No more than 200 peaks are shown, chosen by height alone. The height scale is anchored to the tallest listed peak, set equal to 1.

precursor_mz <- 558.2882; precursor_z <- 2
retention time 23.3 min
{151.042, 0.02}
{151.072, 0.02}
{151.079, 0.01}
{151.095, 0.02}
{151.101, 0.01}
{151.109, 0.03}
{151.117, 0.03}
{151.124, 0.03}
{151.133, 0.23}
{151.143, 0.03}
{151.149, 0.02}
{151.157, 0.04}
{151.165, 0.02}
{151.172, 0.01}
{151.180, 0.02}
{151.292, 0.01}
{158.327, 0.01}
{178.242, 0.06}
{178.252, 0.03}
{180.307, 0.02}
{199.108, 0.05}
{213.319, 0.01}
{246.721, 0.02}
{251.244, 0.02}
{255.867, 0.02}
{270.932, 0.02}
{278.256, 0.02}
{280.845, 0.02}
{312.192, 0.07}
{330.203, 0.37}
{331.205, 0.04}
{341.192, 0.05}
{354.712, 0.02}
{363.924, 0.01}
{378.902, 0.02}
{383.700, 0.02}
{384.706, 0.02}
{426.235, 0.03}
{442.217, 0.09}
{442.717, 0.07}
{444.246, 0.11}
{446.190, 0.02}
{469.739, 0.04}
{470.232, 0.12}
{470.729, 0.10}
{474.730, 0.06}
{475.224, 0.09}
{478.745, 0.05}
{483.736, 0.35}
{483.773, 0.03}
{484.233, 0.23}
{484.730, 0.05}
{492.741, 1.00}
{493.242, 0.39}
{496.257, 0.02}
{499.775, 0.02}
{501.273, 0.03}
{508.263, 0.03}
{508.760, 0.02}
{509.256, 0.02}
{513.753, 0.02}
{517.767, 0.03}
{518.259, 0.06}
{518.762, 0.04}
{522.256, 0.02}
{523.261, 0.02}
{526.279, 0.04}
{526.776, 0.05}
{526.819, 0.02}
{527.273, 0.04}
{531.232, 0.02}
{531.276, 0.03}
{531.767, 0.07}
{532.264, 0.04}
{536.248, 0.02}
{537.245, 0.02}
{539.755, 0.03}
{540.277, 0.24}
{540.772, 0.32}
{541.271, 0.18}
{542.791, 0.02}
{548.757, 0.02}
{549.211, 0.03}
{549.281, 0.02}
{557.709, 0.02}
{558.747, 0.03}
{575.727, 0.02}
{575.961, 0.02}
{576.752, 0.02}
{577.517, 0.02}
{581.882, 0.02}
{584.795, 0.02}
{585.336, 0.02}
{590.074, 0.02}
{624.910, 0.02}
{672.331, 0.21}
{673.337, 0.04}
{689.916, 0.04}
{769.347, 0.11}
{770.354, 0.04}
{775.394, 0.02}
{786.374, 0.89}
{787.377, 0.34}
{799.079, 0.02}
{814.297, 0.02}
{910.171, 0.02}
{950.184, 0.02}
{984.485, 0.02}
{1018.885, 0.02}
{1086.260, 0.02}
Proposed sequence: SPRTTENPTL
Reliability: 99%
Modifications: none
Monoisotopic mass: 1114.5619 Da
Share of listed intensity explained: 58%
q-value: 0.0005
From protein: Zinc finger FYVE domain-containing protein 26 (ZFYVE26, Q68DK2)
Location: 1275-1284
Taxon: Homo sapiens
Measured neutral mass: 1114.562 Da
Residues the ladder does not order: S1-R3, T4-E6
Fragment ions: 330.203: y3, 444.246: y4, 341.192: b3, 672.331: b6, 786.374: b7, 442.217: b8(2+), 492.741: b9(2+), 312.192: y3-H2O, 426.235: y4-H2O, 769.347: b7-NH3, 483.736: b9-H2O(2+), 549.281: precursor-H2O(2+), 199.108: int PT, 446.190: int TTEN, 331.205: y3 13C, 442.717: b8(2+) 13C, 484.233: b9-H2O(2+) 13C, 484.730: b9-H2O(2+) 13C2, 493.242: b9(2+) 13C, 673.337: b6 13C, 770.354: b7-NH3 13C, 787.377: b7 13C

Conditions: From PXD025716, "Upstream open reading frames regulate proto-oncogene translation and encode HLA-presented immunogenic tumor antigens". Organism of origin: Homo sapiens. Recorded for this sample: material: CD34-enriched hematopoietic progenitor cells from mobilized blood; clinical group: benign (no hematological malignancy); extract: HLA class I peptides (W6/32 immunoaffinity); method: nano-LC-MS/MS, Orbitrap Fusion Lumos, CID, positive. The samples were not digested with a protease. Peptide fragmentation: CID.